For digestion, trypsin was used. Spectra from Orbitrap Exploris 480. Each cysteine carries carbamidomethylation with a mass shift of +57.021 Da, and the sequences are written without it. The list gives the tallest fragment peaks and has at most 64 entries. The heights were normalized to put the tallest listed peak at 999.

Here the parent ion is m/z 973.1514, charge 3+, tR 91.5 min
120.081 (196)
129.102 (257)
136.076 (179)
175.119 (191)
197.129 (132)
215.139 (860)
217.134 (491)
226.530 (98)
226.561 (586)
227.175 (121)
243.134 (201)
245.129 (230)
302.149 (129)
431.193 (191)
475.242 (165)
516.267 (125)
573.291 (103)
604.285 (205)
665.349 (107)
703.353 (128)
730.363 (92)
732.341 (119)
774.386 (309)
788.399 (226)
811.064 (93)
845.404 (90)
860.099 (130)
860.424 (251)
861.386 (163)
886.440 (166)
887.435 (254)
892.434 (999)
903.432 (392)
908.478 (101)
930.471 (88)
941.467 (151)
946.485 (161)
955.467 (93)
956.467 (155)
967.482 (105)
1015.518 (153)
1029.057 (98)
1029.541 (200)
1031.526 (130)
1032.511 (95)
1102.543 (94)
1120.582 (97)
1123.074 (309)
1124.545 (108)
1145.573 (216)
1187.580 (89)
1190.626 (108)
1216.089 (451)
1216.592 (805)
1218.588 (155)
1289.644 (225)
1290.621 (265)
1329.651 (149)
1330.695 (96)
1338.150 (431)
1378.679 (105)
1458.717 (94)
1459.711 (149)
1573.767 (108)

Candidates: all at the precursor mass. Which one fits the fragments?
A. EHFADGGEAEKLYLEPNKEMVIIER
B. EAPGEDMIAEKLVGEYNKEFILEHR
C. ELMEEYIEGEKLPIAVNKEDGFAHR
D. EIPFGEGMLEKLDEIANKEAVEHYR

Option D, EIPFGEGMLEKLDEIANKEAVEHYR. Matches among the b and y ions: 2 for A, 1 for B, 3 for C and 24 for D.

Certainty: confident
Fragment matches:
- Imm-F, 120.081
- Imm-Y, 136.076
- y1, 175.119
- a2, 215.139
- internal PF-CO, 217.134
- b2, 243.134
- internal PF, 245.129
- internal PFG, 302.149
- internal PFGE, 431.193
- y3, 475.242
- y8++, 516.267
- y9++, 573.291
- y4, 604.285
- y11++, 665.349
- y5, 703.353
- b13++, 730.363
- y6, 774.386
- b8, 861.386
- y7, 903.432
- b9-H2O, 956.467
- precursor-NH3+++, 967.482
- y8, 1031.526
- y19++, 1123.074
- y9, 1145.573
- y20++, 1187.580
- y21++, 1216.089
- y10, 1216.592
- y22++, 1289.644
- b23++, 1290.621
- y23-NH3++, 1329.651
- y23++, 1338.150
- y12, 1458.717
- b13, 1459.711
- y13, 1573.767